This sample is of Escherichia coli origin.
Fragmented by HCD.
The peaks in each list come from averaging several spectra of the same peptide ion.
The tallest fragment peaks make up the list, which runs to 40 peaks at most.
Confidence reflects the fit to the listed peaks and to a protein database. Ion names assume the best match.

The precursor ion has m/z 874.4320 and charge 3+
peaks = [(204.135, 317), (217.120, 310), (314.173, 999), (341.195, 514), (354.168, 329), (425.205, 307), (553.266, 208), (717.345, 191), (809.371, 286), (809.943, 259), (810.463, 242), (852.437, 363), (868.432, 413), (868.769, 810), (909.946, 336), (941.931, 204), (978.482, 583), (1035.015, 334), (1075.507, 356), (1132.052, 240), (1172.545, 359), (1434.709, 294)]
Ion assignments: 314.173 [int LEA], 868.769 [prec-NH3^3], 978.482 [y(18)^2], 341.195 [y(3)], 868.432 [prec-H2O^3], 852.437 [y(16)^2], 1075.507 [b(20)-H2O^2], 909.946 [y(17)^2], 1035.015 [y(19)^2], 354.168 [b(3)], 204.135 [y(2)], 425.205 [b(4)], 809.371 [b(14)^2], 1132.052 [b(21)-H2O^2], 553.266 [b(5)], 941.931 [b(17)^2]
Possible sequences:
- Q[Gln->pyro-Glu]LEAQLHDANERNDGHAIATIHGK [90%]
Formula: C110H173N37O38
Stretches of unproven order: Q1-E3, A9-D14, G15-A17, I18-I21, G23-K24